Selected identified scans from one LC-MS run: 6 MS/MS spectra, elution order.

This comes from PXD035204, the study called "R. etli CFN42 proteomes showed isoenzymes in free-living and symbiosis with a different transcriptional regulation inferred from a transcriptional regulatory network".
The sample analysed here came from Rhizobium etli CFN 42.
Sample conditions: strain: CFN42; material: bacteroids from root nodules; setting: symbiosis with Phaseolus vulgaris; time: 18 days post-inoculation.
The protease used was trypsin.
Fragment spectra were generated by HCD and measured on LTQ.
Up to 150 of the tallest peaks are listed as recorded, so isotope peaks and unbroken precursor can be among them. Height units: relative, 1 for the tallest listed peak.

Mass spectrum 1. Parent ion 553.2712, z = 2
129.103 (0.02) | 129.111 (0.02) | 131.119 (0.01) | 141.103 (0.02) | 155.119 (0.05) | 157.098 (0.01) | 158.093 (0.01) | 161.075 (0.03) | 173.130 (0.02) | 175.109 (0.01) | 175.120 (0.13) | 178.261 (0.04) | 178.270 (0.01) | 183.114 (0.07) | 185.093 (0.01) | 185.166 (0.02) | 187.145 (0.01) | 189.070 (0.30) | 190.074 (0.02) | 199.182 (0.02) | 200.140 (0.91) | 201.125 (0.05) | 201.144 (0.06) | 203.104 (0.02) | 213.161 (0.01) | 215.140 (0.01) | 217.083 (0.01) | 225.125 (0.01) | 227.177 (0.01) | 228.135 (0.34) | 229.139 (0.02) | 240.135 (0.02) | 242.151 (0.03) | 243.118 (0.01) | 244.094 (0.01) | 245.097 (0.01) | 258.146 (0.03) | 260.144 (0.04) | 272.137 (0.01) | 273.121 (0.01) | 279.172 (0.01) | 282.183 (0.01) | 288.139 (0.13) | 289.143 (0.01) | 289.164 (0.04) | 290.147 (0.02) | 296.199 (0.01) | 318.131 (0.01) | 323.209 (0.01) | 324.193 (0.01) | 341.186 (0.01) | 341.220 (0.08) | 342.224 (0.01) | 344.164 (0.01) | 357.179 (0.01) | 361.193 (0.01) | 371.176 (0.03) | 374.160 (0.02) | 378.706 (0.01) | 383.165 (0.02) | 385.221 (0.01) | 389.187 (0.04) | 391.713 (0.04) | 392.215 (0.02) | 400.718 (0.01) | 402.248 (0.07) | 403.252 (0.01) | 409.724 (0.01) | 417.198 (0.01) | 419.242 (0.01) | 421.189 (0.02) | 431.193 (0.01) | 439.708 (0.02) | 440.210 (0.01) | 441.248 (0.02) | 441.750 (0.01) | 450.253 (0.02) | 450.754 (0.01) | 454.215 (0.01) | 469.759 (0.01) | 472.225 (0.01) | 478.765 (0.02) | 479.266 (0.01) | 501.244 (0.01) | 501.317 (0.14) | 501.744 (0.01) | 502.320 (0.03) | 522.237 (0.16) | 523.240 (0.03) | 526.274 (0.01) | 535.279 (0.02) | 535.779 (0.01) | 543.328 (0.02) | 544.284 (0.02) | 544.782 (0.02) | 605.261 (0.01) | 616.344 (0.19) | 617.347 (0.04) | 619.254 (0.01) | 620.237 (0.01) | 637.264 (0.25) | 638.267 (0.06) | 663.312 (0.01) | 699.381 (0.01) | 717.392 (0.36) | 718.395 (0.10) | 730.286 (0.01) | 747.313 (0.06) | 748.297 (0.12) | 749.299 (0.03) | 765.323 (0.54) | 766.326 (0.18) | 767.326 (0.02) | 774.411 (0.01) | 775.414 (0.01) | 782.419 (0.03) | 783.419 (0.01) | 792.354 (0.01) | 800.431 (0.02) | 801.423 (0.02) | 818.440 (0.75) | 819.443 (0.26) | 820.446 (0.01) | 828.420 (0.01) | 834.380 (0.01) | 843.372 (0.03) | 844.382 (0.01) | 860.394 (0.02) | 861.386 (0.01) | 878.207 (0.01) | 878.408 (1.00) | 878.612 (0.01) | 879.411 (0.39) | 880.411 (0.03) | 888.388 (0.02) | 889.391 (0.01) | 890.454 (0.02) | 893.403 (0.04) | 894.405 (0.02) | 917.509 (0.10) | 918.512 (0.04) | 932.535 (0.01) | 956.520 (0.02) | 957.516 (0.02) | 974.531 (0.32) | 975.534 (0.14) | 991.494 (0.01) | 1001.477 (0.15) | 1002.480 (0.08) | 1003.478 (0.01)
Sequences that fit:
  NIIQDTMDR (very high, 99%)
Modifications: none
Calculated monoisotopic mass: 1104.5234 Da
Mass error: +4.1 ppm
Matched intensity: 50%
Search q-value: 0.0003
Order taken from the database: none
Fragment matches: 175.12 y1 +R, 290.15 y2 +D, 421.19 y3 +M, 522.24 y4 +T, 637.26 y5 +D, 765.32 y6 +Q, 383.17 y6++, 878.41 y7 +I, 439.71 y7++, 991.49 y8 +I, 228.14 b2 +NI, 341.22 b3 +I, 158.09 y1-NH3, 272.14 y2-H2O, 273.12 y2-NH3, 619.25 y5-H2O, 620.24 y5-NH3, 747.31 y6-H2O, 748.30 y6-NH3, 374.16 y6-H2O++, 860.39 y7-H2O, 861.39 y7-NH3, 431.19 y7-NH3++, 323.21 b3-H2O, 324.19 b3-NH3, 200.14 a2, 199.18 II-CO internal, 217.08 DT internal, 227.18 II internal, 242.15 IQ internal, 244.09 QD internal, 357.18 IQD internal, 201.14 a2 isotope, 229.14 b2 isotope, 342.22 b3 isotope, 440.21 y7++ isotope, 523.24 y4 isotope, 638.27 y5 isotope, 749.30 y6-NH3 isotope, 766.33 y6 isotope, 767.33 y6 2nd isotope, 879.41 y7 isotope, 880.41 y7 2nd isotope
Probable co-eluting peptide: MGVTTDVLNR/2 at m/z 553.29, with 189.07 b2, 288.14 b3, 289.16 y2, 389.19 b4, 402.25 y3, 501.32 y4, 605.26 b6, 616.34 y5, 717.39 y6, 818.44 y7, 917.51 y8, 974.53 y9

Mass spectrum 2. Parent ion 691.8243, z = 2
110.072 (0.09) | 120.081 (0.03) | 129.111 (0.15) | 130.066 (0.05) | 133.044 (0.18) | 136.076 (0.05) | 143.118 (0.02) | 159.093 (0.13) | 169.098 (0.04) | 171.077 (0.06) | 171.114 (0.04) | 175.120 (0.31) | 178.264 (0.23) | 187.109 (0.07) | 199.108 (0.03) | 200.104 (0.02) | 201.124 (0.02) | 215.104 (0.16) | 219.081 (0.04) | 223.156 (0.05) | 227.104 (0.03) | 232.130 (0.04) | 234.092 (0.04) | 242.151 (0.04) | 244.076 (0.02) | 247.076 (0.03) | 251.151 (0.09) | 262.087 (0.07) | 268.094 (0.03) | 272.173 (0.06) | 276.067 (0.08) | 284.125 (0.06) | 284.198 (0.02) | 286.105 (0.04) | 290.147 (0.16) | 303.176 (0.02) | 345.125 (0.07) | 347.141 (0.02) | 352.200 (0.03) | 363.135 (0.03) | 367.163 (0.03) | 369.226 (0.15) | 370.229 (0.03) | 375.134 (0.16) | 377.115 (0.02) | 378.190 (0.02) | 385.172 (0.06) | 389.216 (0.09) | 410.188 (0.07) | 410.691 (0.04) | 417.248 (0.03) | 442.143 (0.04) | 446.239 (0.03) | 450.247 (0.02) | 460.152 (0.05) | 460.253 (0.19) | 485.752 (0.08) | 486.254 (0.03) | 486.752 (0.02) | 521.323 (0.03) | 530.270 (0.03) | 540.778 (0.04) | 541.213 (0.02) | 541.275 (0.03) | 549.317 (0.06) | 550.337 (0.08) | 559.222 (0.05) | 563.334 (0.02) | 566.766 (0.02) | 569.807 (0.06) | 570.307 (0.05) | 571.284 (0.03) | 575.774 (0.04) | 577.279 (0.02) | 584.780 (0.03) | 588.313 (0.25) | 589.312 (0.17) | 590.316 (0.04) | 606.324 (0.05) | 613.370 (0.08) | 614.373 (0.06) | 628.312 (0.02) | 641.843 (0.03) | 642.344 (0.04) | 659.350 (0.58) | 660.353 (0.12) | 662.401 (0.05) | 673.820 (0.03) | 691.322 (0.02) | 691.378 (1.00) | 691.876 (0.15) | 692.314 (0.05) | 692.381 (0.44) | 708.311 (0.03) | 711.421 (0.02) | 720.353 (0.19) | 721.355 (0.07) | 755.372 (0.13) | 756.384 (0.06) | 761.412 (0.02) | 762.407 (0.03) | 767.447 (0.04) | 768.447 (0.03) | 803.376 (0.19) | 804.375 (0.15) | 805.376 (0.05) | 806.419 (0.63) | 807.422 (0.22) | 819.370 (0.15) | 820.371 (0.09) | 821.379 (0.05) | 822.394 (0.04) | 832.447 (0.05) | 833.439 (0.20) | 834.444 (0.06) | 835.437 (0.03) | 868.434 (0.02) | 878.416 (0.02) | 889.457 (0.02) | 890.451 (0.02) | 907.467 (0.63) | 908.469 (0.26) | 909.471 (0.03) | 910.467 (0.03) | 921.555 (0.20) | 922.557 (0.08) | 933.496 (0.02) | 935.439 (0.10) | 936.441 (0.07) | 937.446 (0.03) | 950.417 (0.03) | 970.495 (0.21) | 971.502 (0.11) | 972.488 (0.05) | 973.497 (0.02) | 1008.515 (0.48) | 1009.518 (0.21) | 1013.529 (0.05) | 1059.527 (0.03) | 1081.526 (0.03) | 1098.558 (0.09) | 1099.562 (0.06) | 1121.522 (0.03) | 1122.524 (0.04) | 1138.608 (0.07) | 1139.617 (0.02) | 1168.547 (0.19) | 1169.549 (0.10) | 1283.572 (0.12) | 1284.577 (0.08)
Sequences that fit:
  VDC(cam)TTFAQAVDR (very high, 99%)
Modifications: carbamidomethylation on C3
Calculated monoisotopic mass: 1381.6296 Da
Mass error: +3.2 ppm
Matched intensity: 44%
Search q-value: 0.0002
Order taken from the database: none
Fragment matches: 175.12 y1 +R, 290.15 y2 +D, 389.22 y3 +V, 460.25 y4 +A, 588.31 y5 +Q, 659.35 y6 +A, 806.42 y7 +F, 907.47 y8 +T, 1008.52 y9 +T, 1168.55 y10 +C(cam), 584.78 y10++, 1283.57 y11 +D, 215.10 b2 +VD, 375.13 b3 +C(cam), 571.28 y5-NH3, 889.46 y8-H2O, 575.77 y10-H2O++, 559.22 b5-H2O, 187.11 a2, 347.14 a3, 143.12 AV-CO internal, 171.11 AV internal, 200.10 AQ internal, 234.09 C(cam)T-CO internal, 244.08 C(cam)T-H2O internal, 262.09 C(cam)T internal, 276.07 DC(cam) internal, 345.13 C(cam)TT-H2O internal, 363.14 C(cam)TT internal, 377.12 DC(cam)T internal, 120.08 F immonium, 133.04 C(cam) immonium, 589.31 y5 isotope, 590.32 y5 2nd isotope, 660.35 y6 isotope, 807.42 y7 isotope, 908.47 y8 isotope, 909.47 y8 2nd isotope, 910.47 y8 3rd isotope, 1009.52 y9 isotope, 1169.55 y10 isotope, 1284.58 y11 isotope

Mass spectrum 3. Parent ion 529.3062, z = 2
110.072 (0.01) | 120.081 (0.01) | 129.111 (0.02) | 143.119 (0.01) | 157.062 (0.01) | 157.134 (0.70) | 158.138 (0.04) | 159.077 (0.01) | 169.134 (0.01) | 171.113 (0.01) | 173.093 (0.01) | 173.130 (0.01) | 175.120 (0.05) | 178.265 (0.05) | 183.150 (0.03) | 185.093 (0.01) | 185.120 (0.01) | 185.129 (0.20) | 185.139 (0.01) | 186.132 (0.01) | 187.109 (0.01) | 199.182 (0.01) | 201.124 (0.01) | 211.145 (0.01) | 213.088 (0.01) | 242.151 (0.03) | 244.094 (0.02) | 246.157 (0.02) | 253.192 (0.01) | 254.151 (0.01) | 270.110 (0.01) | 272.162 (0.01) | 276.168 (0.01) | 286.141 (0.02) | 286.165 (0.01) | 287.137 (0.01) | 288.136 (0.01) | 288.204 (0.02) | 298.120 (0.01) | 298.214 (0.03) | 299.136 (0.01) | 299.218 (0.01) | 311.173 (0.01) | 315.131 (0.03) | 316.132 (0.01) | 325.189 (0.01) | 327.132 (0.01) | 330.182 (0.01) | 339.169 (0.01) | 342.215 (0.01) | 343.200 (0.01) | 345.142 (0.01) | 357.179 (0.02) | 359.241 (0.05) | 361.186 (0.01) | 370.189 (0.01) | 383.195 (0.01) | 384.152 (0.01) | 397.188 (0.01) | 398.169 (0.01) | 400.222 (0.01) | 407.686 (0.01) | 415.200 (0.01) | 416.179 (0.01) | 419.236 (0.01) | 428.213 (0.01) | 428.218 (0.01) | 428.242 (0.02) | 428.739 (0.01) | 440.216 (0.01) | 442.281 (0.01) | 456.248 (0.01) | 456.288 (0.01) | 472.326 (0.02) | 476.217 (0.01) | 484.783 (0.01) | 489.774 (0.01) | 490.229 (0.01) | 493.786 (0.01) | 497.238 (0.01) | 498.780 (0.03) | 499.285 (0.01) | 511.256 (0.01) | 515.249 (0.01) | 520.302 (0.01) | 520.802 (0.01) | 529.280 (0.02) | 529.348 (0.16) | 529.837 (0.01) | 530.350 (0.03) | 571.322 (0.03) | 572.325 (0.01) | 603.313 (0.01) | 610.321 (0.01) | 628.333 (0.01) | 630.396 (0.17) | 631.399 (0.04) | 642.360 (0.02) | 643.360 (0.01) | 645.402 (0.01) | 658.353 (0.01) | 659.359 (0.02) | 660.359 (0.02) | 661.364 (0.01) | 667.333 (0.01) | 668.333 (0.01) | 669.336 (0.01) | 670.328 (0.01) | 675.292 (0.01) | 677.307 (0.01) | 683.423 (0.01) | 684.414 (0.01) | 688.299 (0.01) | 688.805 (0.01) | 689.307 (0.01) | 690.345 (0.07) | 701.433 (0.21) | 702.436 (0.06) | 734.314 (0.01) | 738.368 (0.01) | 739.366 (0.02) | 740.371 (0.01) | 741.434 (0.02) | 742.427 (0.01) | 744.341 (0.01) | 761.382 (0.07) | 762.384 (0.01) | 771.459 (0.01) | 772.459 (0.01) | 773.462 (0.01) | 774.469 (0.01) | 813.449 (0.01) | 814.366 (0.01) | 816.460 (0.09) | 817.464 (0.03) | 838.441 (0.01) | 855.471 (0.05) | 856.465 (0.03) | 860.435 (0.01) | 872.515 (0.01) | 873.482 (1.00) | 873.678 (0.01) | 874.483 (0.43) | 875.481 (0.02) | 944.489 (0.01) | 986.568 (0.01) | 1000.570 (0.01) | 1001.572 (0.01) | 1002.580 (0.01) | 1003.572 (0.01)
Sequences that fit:
  AIGDATGILAR (very high, 99%)
Modifications: none
Calculated monoisotopic mass: 1056.5928 Da
Mass error: +4.8 ppm
Matched intensity: 73%
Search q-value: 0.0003
Order taken from the database: T6-G7
Fragment matches: 175.12 y1 +R, 246.16 y2 +A, 359.24 y3 +L, 472.33 y4 +I, 630.40 y6 +TG, 701.43 y7 +A, 816.46 y8 +D, 873.48 y9 +G, 986.57 y10 +I, 493.79 y10++, 185.13 b2 +AI, 242.15 b3 +G, 357.18 b4 +D, 428.22 b5 +A, 342.22 y3-NH3, 683.42 y7-H2O, 400.22 y8-NH3++, 855.47 y9-H2O, 428.24 y9-H2O++, 484.78 y10-H2O++, 339.17 b4-H2O, 511.26 b6-H2O, 157.13 a2, 520.30 prec-H2O++, 143.12 IG-CO internal, 159.08 TG internal, 171.11 IG internal, 173.09 AT internal, 244.09 GDA internal, 254.15 TGI-H2O internal, 272.16 TGI internal, 286.14 IGD internal, 343.20 ATGI internal, 345.14 GDAT internal, 158.14 a2 isotope, 186.13 b2 isotope, 428.74 y9-H2O++ isotope, 520.80 prec-H2O++ isotope, 631.40 y6 isotope, 702.44 y7 isotope, 817.46 y8 isotope, 874.48 y9 isotope, 875.48 y9 2nd isotope
Probable co-eluting peptide: AILASLEADR/2 at m/z 529.80, with 298.21 b3, 361.19 y3, 490.23 y4, 603.31 y5, 690.35 y6, 761.38 y7

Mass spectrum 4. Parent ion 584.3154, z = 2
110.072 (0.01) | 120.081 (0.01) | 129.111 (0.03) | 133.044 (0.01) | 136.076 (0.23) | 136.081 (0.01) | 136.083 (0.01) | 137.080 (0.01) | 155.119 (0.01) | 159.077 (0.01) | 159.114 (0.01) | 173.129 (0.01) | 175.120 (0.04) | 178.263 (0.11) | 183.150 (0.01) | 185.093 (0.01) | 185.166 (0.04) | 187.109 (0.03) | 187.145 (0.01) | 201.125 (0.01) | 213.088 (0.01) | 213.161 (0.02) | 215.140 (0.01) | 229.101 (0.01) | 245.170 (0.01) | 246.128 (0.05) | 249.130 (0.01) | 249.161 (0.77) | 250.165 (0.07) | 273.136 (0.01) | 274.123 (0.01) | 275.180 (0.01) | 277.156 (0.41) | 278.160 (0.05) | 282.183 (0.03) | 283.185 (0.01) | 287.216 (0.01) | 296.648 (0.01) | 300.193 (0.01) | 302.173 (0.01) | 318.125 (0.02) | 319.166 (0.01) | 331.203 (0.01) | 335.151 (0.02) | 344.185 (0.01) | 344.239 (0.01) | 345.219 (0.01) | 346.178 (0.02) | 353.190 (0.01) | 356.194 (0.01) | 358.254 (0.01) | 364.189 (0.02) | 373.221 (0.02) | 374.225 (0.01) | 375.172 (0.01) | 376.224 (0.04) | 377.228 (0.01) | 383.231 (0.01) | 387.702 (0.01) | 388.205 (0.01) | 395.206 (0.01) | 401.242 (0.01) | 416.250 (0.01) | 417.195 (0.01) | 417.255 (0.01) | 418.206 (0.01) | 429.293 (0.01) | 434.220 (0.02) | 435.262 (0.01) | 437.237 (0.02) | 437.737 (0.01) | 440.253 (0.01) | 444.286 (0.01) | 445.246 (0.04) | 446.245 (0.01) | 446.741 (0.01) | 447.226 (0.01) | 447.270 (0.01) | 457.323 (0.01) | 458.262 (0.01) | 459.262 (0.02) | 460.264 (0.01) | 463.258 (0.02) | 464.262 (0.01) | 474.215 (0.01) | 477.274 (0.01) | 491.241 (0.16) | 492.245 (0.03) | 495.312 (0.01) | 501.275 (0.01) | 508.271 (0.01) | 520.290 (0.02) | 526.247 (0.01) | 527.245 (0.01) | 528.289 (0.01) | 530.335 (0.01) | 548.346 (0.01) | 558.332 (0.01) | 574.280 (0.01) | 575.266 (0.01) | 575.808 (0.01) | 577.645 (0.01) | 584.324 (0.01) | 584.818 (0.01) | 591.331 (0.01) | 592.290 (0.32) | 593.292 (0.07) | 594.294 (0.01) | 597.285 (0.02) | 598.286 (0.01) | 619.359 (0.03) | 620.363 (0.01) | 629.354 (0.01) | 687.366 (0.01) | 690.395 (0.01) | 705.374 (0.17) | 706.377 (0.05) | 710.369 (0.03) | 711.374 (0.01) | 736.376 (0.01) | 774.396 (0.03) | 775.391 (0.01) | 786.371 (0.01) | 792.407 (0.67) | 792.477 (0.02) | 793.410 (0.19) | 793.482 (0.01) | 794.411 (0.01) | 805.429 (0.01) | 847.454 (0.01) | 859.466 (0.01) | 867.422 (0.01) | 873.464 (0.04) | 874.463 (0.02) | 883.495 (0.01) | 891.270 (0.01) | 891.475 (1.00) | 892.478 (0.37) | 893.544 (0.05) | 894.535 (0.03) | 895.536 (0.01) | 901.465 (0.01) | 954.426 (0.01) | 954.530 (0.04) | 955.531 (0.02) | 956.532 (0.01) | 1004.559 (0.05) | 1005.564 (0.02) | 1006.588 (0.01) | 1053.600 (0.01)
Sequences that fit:
  YIVSLTGVC(cam)R (very high, 99%)
Modifications: carbamidomethylation on C9
Calculated monoisotopic mass: 1166.6118 Da
Mass error: +3.8 ppm
Matched intensity: 85%
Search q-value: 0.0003
Order taken from the database: none
Fragment matches: 175.12 y1 +R, 335.15 y2 +C(cam), 434.22 y3 +V, 491.24 y4 +G, 592.29 y5 +T, 296.65 y5++, 705.37 y6 +L, 353.19 y6++, 792.41 y7 +S, 891.48 y8 +V, 1004.56 y9 +I, 277.16 b2 +YI, 376.22 b3 +V, 463.26 b4 +S, 318.13 y2-NH3, 417.20 y3-NH3, 474.22 y4-NH3, 574.28 y5-H2O, 575.27 y5-NH3, 687.37 y6-H2O, 344.19 y6-H2O++, 774.40 y7-H2O, 387.70 y7-H2O++, 873.46 y8-H2O, 437.24 y8-H2O++, 445.25 b4-H2O, 558.33 b5-H2O, 249.16 a2, 435.26 a4, 159.08 TG internal, 159.11 VS-CO internal, 173.13 SL-CO internal, 185.17 IV-CO internal, 187.11 VS internal, 187.15 LT-CO internal, 201.13 SL internal, 213.16 IV internal, 215.14 LT internal, 282.18 IVS-H2O internal, 300.19 IVS internal, 302.17 SLT internal, 401.24 VSLT internal, 133.04 C(cam) immonium, 136.08 Y immonium, 137.08 Y immonium isotope, 250.17 a2 isotope, 278.16 b2 isotope, 283.19 IVS-H2O internal isotope, 377.23 b3 isotope, 388.21 y7-H2O++ isotope, 437.74 y8-H2O++ isotope, 464.26 b4 isotope, 492.25 y4 isotope, 593.29 y5 isotope, 594.29 y5 2nd isotope, 706.38 y6 isotope, 793.41 y7 isotope, 794.41 y7 2nd isotope, 874.46 y8-H2O isotope, 892.48 y8 isotope, 1005.56 y9 isotope

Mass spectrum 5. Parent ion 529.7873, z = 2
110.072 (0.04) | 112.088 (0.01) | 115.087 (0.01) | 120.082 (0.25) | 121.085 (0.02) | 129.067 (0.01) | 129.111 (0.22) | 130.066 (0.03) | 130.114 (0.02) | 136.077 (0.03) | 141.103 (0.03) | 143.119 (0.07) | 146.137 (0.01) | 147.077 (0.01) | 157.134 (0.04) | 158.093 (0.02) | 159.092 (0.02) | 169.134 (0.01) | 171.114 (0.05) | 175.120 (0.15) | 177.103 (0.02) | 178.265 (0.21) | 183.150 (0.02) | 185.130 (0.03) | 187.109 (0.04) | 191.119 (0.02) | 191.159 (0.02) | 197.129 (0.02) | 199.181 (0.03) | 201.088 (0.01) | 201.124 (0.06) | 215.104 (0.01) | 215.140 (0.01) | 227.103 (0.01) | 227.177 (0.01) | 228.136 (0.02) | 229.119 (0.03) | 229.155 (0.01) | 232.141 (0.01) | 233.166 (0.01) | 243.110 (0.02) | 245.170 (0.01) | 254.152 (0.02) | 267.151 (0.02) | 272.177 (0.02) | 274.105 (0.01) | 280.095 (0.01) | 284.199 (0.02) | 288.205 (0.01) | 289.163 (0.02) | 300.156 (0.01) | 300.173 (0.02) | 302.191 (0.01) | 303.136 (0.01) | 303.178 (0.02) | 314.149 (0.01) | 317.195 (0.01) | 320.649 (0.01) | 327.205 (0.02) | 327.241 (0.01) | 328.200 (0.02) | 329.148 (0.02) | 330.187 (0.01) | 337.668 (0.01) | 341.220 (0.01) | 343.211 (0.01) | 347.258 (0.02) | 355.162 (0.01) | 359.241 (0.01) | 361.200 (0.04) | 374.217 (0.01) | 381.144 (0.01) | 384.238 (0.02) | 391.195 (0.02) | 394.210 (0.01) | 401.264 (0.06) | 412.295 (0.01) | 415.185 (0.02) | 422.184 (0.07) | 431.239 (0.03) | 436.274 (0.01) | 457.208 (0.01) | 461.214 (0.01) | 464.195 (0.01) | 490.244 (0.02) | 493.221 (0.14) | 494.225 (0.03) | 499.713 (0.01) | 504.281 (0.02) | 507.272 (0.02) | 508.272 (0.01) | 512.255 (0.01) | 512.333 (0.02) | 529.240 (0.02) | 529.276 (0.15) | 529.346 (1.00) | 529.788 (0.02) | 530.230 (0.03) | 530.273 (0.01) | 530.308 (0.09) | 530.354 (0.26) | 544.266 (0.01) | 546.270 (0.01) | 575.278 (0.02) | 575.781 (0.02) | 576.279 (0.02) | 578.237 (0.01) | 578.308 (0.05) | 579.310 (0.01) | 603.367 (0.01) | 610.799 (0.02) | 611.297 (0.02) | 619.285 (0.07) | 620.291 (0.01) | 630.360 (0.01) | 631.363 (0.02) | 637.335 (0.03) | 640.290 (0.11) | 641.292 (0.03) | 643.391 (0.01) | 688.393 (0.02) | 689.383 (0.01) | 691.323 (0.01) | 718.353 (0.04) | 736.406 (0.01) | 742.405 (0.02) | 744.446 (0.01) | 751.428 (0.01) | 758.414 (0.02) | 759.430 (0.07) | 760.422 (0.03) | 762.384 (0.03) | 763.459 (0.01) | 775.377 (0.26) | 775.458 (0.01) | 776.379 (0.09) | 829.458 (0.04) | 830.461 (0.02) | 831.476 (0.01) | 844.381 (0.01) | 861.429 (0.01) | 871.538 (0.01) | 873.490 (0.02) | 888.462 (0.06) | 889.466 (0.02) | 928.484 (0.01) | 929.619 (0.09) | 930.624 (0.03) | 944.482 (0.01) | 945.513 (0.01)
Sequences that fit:
  GLIGVEEWR (very high, 99%)
Modifications: none
Calculated monoisotopic mass: 1057.5556 Da
Mass error: +4.2 ppm
Matched intensity: 18%
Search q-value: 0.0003
Order taken from the database: G1-L2
Fragment matches: 175.12 y1 +R, 361.20 y2 +W, 490.24 y3 +E, 619.29 y4 +E, 718.35 y5 +V, 775.38 y6 +G, 888.46 y7 +I, 171.11 b2 +GL, 284.20 b3 +I, 341.22 b4 +G, 158.09 y1-NH3, 143.12 a2, 529.79 prec++, 415.19 GVEE internal, 112.09 R-NH3 immonium, 159.09 W immonium, 620.29 y4 isotope, 776.38 y6 isotope, 889.47 y7 isotope
Probable co-eluting peptide: DVNQATDGFFASC(cam)R/3 at m/z 529.90, with 215.10 b2, 329.15 b3, 422.18 y3, 457.21 b4, 493.22 y4, 640.29 y5, 844.38 y7

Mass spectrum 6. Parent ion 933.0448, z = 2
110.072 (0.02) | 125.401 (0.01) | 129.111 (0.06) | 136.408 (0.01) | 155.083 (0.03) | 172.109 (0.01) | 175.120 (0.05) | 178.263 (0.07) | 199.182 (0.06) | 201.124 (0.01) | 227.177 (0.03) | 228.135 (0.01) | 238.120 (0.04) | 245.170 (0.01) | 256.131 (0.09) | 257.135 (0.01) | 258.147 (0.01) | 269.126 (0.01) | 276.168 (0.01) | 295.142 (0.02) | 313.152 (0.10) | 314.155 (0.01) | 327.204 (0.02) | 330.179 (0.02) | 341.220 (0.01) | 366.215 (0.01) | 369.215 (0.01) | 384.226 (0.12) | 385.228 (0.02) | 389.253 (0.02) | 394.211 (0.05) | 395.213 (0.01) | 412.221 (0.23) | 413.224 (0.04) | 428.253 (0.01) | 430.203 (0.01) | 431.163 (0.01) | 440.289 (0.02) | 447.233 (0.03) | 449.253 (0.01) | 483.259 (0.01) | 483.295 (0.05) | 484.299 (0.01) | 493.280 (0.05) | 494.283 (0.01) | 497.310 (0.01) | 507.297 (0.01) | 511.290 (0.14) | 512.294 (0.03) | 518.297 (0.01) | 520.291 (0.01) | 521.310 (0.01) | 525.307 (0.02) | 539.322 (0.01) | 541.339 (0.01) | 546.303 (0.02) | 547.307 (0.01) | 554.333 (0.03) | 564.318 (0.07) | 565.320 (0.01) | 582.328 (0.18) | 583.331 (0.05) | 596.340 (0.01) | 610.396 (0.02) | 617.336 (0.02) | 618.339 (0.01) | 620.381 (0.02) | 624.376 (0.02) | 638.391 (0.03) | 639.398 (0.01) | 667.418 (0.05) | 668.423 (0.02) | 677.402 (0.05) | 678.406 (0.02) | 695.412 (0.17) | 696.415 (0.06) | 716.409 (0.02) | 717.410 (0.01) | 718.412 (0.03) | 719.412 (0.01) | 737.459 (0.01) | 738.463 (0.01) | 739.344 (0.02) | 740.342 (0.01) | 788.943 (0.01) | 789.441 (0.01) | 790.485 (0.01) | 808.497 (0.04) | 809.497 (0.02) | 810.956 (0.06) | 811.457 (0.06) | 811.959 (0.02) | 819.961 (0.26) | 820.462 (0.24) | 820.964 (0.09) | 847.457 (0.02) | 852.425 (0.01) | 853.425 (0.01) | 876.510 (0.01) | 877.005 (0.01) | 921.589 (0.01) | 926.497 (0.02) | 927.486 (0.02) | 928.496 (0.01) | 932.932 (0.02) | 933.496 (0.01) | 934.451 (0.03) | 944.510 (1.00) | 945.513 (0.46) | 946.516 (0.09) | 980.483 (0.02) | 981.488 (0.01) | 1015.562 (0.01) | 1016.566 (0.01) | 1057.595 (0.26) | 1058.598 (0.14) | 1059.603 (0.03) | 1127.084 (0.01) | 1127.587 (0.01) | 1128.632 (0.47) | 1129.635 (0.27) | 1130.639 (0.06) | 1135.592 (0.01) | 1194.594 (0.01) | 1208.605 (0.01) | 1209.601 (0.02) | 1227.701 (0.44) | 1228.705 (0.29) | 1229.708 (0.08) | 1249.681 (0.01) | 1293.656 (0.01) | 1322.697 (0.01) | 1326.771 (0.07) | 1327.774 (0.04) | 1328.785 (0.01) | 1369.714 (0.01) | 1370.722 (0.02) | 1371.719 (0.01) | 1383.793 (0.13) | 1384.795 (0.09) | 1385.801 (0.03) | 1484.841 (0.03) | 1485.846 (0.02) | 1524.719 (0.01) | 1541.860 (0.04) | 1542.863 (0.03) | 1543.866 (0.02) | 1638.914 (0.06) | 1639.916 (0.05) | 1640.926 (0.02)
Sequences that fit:
  LLPGTGVVAIPETVELTR (very high, 99%)
Modifications: none
Calculated monoisotopic mass: 1864.0670 Da
Mass error: +4.3 ppm
Matched intensity: 76%
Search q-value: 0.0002
Order taken from the database: T13-V14
Fragment matches: 175.12 y1 +R, 276.17 y2 +T, 389.25 y3 +L, 518.30 y4 +E, 718.41 y6 +TV, 847.46 y7 +E, 944.51 y8 +P, 1057.60 y9 +I, 1128.63 y10 +A, 1227.70 y11 +V, 1326.77 y12 +V, 1383.79 y13 +G, 1484.84 y14 +T, 1541.86 y15 +G, 1638.91 y16 +P, 819.96 y16++, 876.51 y17++ +L, 227.18 b2 +LL, 539.32 b6, 638.39 b7 +V, 737.46 b8 +V, 808.50 b9 +A, 921.59 b10 +I, 926.50 y8-H2O, 927.49 y8-NH3, 520.29 y9-H2O++, 810.96 y16-H2O++, 521.31 b6-H2O, 620.38 b7-H2O, 790.49 b9-H2O, 199.18 a2, 610.40 a7, 155.08 PG internal, 201.12 TV internal, 238.12 PGT-H2O internal, 256.13 PGT internal, 258.15 TGV internal, 313.15 PGTG internal, 327.20 GVVA internal, 369.22 LPGT internal, 412.22 PGTGV internal, 511.29 PGTGVV internal, 257.14 PGT internal isotope, 314.16 PGTG internal isotope, 413.22 PGTGV internal isotope, 512.29 PGTGVV internal isotope, 639.40 b7 isotope, 719.41 y6 isotope, 738.46 b8 isotope, 809.50 b9 isotope, 811.46 y16-H2O++ isotope, 811.96 y16-H2O++ 2nd isotope, 820.46 y16++ isotope, 820.96 y16++ 2nd isotope, 877.01 y17++ isotope, 928.50 y8-NH3 isotope, 945.51 y8 isotope, 946.52 y8 2nd isotope, 1058.60 y9 isotope, 1059.60 y9 2nd isotope, 1129.64 y10 isotope, 1130.64 y10 2nd isotope, 1228.71 y11 isotope, 1229.71 y11 2nd isotope, 1327.77 y12 isotope, 1328.79 y12 2nd isotope, 1384.80 y13 isotope, 1385.80 y13 2nd isotope, 1485.85 y14 isotope, 1542.86 y15 isotope, 1543.87 y15 2nd isotope, 1639.92 y16 isotope, 1640.93 y16 2nd isotope